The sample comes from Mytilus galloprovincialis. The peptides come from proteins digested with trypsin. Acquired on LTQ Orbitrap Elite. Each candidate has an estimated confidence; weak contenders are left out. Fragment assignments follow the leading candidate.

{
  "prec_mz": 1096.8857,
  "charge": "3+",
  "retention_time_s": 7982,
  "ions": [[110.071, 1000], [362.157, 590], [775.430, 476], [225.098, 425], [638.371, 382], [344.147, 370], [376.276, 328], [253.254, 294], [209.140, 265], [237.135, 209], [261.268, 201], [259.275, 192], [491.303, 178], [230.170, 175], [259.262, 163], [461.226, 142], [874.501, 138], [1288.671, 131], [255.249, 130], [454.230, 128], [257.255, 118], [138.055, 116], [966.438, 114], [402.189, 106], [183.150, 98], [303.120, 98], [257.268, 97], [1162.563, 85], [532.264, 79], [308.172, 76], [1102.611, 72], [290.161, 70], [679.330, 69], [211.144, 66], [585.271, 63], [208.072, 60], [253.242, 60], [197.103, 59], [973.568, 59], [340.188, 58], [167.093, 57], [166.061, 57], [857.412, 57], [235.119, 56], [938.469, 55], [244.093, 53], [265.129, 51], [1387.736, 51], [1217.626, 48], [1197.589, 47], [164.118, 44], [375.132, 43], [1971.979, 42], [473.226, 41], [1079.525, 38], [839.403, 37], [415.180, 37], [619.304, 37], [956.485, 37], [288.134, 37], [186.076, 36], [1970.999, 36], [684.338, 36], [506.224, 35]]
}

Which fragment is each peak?
376.276 is y1 +K[TMT6plex] | 491.303 is y2 +D | 638.371 is y3 +F | 775.430 is y4 +H | 874.501 is y5 +V | 973.568 is y6 +V | 1102.611 is y7 +E | 1217.626 is y8 +D | 1288.671 is y9 +A | 1387.736 is y10 +V | 225.098 is b2 +SH | 362.157 is b3 +H | 461.226 is b4 +V | 532.264 is b5 +A | 679.330 is b6 +F | 966.438 is b9 +SAE | 1079.525 is b10 +L | 344.147 is b3-H2O | 1162.563 is b11-H2O | 197.103 is a2 | 183.150 is PI-CO internal | 209.140 is HV-CO internal | 211.144 is PI internal | 235.119 is HP internal | 237.135 is HV internal | 244.093 is EN internal | 308.172 is HVA internal | 340.188 is PIE internal | 375.132 is ENM internal | 415.180 is VADE internal | 454.230 is PIEN internal | 585.271 is PIENM internal | 684.338 is PIENMV internal | 110.071 is immonium H | 230.170 is whole tag

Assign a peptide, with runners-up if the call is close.
* SHHVAFSAELTHPIENMVADEVVHFDK[TMT6plex] (0.99)

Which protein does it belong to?
C1q domain-containing protein (MGAL_10B068460, A0A8B6BRR3), residues 100 to 126.

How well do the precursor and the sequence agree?
Theoretical m/z = 1096.8818, thus error = +3.5 ppm.

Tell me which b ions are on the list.
b2, b3, b4, b5, b6, b9 and b10.